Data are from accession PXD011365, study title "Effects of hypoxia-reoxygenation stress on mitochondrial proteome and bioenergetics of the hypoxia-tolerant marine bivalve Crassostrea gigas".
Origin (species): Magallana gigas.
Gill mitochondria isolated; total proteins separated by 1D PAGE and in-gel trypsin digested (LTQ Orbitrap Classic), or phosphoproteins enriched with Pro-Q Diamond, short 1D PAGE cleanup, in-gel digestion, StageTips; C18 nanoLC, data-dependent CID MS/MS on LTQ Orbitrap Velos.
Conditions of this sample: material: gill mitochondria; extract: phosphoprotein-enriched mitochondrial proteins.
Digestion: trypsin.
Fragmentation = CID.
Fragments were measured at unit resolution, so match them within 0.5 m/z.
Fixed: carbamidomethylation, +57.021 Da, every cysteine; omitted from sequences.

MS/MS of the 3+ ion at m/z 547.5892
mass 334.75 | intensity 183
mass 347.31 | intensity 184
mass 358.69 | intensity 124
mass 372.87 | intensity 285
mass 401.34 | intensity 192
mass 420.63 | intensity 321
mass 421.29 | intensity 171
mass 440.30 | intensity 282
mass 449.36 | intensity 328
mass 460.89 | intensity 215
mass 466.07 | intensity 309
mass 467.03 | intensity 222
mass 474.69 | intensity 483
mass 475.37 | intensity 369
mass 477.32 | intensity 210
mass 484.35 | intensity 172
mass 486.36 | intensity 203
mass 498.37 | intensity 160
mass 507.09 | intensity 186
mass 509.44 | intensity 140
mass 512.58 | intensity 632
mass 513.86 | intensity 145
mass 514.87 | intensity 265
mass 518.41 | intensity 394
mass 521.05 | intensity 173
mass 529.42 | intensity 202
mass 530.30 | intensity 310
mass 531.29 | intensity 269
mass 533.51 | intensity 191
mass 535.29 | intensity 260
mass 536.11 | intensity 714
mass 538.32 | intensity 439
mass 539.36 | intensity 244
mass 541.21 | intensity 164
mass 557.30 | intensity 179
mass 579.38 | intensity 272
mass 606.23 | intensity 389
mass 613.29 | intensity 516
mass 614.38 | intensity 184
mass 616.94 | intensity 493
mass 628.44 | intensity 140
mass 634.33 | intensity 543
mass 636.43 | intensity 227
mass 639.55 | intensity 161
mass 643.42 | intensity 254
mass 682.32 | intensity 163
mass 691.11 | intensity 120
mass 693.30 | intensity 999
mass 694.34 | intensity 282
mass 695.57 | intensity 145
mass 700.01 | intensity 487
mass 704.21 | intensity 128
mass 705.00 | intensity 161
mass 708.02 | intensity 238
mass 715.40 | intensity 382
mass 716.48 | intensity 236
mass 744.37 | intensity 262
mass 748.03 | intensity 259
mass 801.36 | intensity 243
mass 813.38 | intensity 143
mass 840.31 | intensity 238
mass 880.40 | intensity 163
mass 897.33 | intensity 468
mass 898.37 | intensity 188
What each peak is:
477.32,y(4)
606.23,y(5) +E
693.30,y(6) +S
347.31,y(6)++
840.31,y(7) +F
420.63,y(7)++
897.33,y(8) +G
449.36,y(8)++
514.87,y(9)++ +M
579.38,y(10)++ +E
643.42,y(11)++ +Q
700.01,y(12)++ +L
484.35,b(4)
613.29,b(5) +E
744.37,b(6) +M
372.87,b(6)++
801.36,b(7) +G
401.34,b(7)++
474.69,b(8)++ +F
518.41,b(9)++ +S
704.21,b(12)++ +ENE
748.03,b(13)++ +S
614.38,b(5) 13C
694.34,y(6) 13C
898.37,y(8) 13C
Sequence: NKLQEMGFSENESK (0.99)
Formula: C68H109N19O26S; Calculated mass: 1639.7512 Da; Mass error: -3.3 ppm; Explained intensity: 45%; Cleavages seen: 11 of 13; Observed mass: 1639.746 Da; Residues whose order the peaks leave open: N1-K2, N11-E12